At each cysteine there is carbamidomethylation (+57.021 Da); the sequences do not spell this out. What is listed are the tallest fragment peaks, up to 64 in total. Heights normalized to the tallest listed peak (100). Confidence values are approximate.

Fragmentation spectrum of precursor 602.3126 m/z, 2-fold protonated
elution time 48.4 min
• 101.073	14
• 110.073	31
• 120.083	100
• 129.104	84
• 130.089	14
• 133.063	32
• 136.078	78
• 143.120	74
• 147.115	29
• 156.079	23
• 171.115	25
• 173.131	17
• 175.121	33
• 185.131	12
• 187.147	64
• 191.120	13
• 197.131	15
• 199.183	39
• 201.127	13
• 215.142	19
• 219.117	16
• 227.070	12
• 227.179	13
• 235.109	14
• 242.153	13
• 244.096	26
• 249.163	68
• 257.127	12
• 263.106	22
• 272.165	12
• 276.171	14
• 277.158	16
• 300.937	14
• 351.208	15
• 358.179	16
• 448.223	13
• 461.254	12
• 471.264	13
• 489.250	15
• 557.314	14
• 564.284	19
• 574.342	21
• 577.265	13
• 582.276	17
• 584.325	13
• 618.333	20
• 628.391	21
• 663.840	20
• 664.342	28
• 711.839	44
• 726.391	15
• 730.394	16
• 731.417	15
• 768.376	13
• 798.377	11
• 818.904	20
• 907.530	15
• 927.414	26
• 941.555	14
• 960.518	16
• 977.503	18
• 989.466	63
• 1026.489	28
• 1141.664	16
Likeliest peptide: DQGTAIFLTTH - 95%
PTMs: none
Formula: C53H82N14O18
Calculated mass: 1202.5932 Da
Share of listed intensity explained: 19%
Backbone bonds with an ion: 7 of 10
Source protein: ABC transporter ATP-binding protein (BTBSAS_90116, A0A1D2LPR8)
Species: Brochothrix thermosphacta
Neutral mass: 1202.611 Da
Ions assigned: y1+ 156.079; y2+ 257.127; y3+ 358.179; y4+ 471.264; y5+ 618.333; y6+ 731.417; y9+ 960.518; b2+ 244.096; b2-NH3+ 227.070; immonium Q 101.073; immonium H 110.073; immonium F 120.083

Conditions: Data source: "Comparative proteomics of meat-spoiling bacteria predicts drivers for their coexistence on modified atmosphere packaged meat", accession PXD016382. Sample details: material: bacterial cells; medium: meat simulation medium; time: exponential growth phase. Proteins were subjected to digestion with trypsin. Fragmentation: HCD; instrument: Q Exactive HF-X.